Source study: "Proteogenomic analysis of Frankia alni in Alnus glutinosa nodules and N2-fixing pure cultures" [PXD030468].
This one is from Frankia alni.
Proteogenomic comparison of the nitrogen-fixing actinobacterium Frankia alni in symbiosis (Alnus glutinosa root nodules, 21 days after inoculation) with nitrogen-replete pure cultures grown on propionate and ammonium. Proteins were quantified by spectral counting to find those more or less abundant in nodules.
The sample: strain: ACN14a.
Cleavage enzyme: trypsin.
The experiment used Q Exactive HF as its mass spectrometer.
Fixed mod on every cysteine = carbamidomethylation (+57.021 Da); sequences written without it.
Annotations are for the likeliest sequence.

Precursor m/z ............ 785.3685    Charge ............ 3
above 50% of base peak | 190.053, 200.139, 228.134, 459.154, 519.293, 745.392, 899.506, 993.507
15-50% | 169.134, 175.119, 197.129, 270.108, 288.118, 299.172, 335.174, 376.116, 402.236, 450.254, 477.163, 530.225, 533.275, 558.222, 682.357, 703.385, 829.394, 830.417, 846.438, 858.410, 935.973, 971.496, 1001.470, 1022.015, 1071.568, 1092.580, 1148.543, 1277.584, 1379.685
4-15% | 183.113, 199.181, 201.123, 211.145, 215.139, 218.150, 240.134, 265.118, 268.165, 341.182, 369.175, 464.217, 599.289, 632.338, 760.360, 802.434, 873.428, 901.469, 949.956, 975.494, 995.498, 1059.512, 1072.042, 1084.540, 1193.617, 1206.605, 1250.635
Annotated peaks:
mz,ion
218.150,y2 +AK
183.113,y3²⁺ +F
519.293,y5 +PG
682.357,y6 +Y
829.394,y7 +M(ox)
1001.470,y9 +TA
1148.543,y10 +F
1277.584,y11 +E
228.134,b2 +NL
299.172,b3 +A
201.123,y2-NH3
1084.540,y10-CH4SO
369.175,b4-NH3
1059.512,b11-H2O
200.139,a2
270.108,internal-GET-H2O
288.118,internal-GET
ID: NLASAVAGETYEFTAM(ox)YPGFAK [0.90]
Mass error: -4.2 ppm
Intensity explained: 28%
Backbone bonds with an ion: 10 of 21
Precursor neutral mass: 2353.084 Da
Order not fixed by the main ion series: N1-L2, S4-Y11, T14-A15, P18-G19, A21-K22